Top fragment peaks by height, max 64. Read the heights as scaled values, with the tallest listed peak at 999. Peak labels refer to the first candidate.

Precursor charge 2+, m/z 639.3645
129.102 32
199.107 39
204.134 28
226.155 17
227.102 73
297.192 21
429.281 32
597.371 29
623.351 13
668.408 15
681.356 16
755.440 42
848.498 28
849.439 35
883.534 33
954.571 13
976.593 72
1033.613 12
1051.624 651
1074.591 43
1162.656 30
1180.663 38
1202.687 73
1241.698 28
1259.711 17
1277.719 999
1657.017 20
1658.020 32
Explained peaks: 204.134 y2 | 429.281 y4 | 597.371 y6 | 668.408 y7 | 755.440 y8 | 883.534 y9 | 954.571 y10 | 1051.624 y11 | 1180.663 y12 | 227.102 b2 | 681.356 b7 | 849.439 b9 | 1074.591 b11 | 1202.687 b12 | 1033.613 y11-H2O | 1162.656 y12-H2O | 199.107 a2 | 1277.719 precursor | 226.155 internal PK | 297.192 internal PAK
Peptide matches:
1. PEPAKSAPAPKKG (prob. 0.99)
Modified residues: none; Molecular formula: C57H96N16O17; Theoretical neutral mass: 1276.7139 Da; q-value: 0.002

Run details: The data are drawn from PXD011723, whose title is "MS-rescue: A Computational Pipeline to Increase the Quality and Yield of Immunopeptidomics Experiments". The analysed material came from Homo sapiens. The sample: strain: Jurkat; material: cells; health: T-cell acute lymphoblastic leukemia; treatment: lysis with sodium deoxycholate; dose: 0.25% (w/v); extract: HLA class I immunoprecipitation (W6/32); fraction: pooled even fractions. Enzyme: none (no digestion step). Spectra were acquired on Orbitrap Fusion Lumos.